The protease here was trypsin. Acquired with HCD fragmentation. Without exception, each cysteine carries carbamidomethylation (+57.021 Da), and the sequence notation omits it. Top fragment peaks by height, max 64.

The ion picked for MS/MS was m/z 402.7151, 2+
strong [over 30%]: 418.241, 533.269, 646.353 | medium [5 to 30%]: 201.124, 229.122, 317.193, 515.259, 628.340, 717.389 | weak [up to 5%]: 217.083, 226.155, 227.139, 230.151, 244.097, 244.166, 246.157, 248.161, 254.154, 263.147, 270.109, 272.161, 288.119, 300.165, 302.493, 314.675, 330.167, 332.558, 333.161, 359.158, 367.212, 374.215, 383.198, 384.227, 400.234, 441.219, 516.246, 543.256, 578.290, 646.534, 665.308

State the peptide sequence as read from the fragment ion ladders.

Neutral mass 803.416 Da (precursor m/z 402.7151, 2+).

y ladder from the C-terminus, baseline water + proton = 19.018:
y2 246.157: +227.139 = possibly A + R, or L/I + N, or Q + V (order not shown)
y3 317.193: +71.036 = A
y4 418.241: +101.048 = T
y5 533.269: +115.028 = D
y6 646.353: +113.084 = L/I
y7 717.389: +71.036 = A
Intact peptide (MH+) less the final y ion: 87.03 = S

Together the steps give SALDTA<227.139>, with each open stretch written as its mass. L stands for leucine or isoleucine, which have the same mass.

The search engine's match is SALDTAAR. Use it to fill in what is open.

227.139 = AR (calculated 227.138)
Its calculated mass is 803.414 Da, and the precursor gives 803.416.

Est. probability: 0.99
Identified fragments: 533.269 is y5; 646.353 is y6; 418.241 is y4; 515.259 is y5-H2O; 317.193 is y3; 717.389 is y7; 628.340 is y6-H2O; 314.675 is y6-H2O 2+; 516.246 is y5-NH3; 246.157 is y2; 270.109 is DTA-H2O internal; 300.165 is y3-NH3; 217.083 is DT internal; 272.161 is b3; 288.119 is DTA internal; 400.234 is y4-H2O; 254.154 is b3-H2O; 244.166 is a3; 359.158 is DTAA internal; 330.167 is LDT internal